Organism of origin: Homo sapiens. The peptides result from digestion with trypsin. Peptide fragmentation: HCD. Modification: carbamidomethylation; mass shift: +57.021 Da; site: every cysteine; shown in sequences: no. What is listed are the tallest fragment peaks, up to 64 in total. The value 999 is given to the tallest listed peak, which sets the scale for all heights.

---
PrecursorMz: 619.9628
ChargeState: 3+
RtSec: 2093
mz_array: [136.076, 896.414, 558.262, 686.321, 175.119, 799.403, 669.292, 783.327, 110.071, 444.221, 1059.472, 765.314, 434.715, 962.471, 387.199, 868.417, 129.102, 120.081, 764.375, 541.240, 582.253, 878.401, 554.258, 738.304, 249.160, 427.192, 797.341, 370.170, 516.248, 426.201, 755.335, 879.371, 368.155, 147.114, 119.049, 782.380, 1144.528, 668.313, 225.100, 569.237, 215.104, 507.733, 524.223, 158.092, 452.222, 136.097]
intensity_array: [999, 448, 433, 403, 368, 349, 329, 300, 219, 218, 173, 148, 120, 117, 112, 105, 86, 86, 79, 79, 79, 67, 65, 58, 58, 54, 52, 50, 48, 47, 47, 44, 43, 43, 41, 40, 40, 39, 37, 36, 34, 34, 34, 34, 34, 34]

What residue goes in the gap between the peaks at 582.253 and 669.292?
The separation is 87.039, consistent with serine (S) at residue mass 87.032.

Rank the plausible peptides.
VDTEHSNIYLQNGPDR
Confidence: confident, 99%

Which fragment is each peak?
110.071 is immonium H, 136.076 is immonium Y, 158.092 is y1-NH3, 175.119 is y1, 215.104 is b2, 225.100 is internal HS, 368.155 is internal TEH, 370.170 is y3-NH3, 387.199 is y3, 427.192 is y4-NH3, 444.221 is y4, 452.222 is internal HSNI, 541.240 is y5-NH3, 554.258 is a5, 558.262 is y5, 582.253 is b5, 668.313 is y6-H2O, 669.292 is b6, 686.321 is y6, 755.335 is a7, 765.314 is b7-H2O, 782.380 is y7-NH3, 783.327 is b7, 799.403 is y7, 868.417 is a8, 878.401 is b8-H2O, 896.414 is b8, 962.471 is y8, 1059.472 is b9

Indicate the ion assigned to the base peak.
The ion at m/z 136.076 is immonium Y, corresponding to the immonium ion of tyrosine.

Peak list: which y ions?
y1, y3, y4, y5, y6, y7 and y8.

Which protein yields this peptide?
Ceruloplasmin (CP, P00450), residues 47 to 62.

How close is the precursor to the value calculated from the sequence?
Expected m/z 619.9624; deviation +0.7 ppm.